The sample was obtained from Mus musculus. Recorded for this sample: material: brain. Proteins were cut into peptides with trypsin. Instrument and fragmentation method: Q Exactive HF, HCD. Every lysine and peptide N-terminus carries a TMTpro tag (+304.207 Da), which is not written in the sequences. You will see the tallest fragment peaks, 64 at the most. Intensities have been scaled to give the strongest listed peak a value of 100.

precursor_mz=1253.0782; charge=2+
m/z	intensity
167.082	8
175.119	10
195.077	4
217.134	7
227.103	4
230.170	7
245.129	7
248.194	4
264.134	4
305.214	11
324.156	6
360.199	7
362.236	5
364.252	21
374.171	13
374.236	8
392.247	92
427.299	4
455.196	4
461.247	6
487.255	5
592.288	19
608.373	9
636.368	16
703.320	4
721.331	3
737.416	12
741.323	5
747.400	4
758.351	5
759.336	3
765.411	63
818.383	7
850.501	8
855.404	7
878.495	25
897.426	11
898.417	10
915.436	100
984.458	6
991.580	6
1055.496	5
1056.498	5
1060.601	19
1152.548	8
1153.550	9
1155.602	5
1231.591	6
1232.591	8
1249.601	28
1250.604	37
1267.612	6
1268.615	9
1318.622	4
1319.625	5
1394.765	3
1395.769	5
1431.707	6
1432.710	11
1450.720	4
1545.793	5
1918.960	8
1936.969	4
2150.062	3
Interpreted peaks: 175.119 is y1, 360.199 is y3, 461.247 is y4, 592.288 is y5, 721.331 is y6, 818.383 is y7, 915.436 is y8, 392.247 is b1, 636.368 is b3, 765.411 is b4, 878.495 is b5, 991.580 is b6, 703.320 is y6-H2O, 897.426 is y8-H2O, 898.417 is y8-NH3, 984.458 is y9-H3PO4, 1055.496 is y10-H3PO4, 1152.548 is y11-H3PO4, 1249.601 is y12-H3PO4, 747.400 is b4-H2O, 1060.601 is b7-H3PO4, 364.252 is a1, 608.373 is a3, 737.416 is a4, 850.501 is a5, 217.134 is internal PF-CO, 227.103 is internal PE, 245.129 is internal PF, 324.156 is internal PPE, 374.171 is internal PFE, 455.196 is internal PPEM, 487.255 is internal PFEI, 305.214 is intact tag, 1056.498 is y10-H3PO4 isotope, 1153.550 is y11-H3PO4 isotope, 1250.604 is y12-H3PO4 isotope
Assignment: SPFEIIS(ph)PPAS(ph)PPEMTGQR (99%)
PTMs: phosphorylation on S7 and phosphorylation on S11 | Precursor error: +1.4 ppm | Matched intensity: 80% | Species: Mus musculus | Neutral mass: 2504.142 Da | Order not fixed by the main ion series: P2-F3, S7-S11, G17-Q18